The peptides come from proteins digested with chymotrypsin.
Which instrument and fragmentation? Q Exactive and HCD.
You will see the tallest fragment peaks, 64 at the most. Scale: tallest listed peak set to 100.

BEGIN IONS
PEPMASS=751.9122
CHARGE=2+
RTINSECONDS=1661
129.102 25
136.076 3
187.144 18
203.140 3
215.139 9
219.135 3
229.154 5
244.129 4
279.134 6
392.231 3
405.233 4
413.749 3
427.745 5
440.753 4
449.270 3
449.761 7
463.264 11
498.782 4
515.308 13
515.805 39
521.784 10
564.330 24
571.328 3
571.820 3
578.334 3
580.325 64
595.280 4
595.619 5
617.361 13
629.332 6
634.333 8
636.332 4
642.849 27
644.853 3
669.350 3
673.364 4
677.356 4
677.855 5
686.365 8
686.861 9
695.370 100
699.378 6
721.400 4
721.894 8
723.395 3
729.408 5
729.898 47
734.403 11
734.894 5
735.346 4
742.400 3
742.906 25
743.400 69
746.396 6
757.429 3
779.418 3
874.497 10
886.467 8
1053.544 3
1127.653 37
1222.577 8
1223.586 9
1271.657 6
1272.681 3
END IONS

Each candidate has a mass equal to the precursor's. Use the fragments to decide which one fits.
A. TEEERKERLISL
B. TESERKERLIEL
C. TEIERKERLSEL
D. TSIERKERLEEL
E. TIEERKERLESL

Answer: E
Looking at matched b and y ions, we get 3 for A, 1 for B, 11 for C, 1 for D and 15 for E.

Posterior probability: 99%
Explained peaks: 187.144: a2 | 215.139: b2 | 219.135: y2 | 515.805: y8++ | 521.784: b8++ | 571.328: y9-H2O++ | 571.820: y9-NH3++ | 578.334: b9++ | 580.325: y9++ | 617.361: y5 | 629.332: b5 | 634.333: b10-NH3++ | 636.332: y10-NH3++ | 642.849: b10++ | 644.853: y10++ | 677.356: b11-H2O++ | 677.855: b11-NH3++ | 686.365: b11++ | 686.861: b11++ iso1 | 742.906: precursor-H2O++ | 743.400: precursor-NH3++ | 746.396: y6 | 757.429: b6 | 874.497: y7 | 886.467: b7 | 1271.657: y10-NH3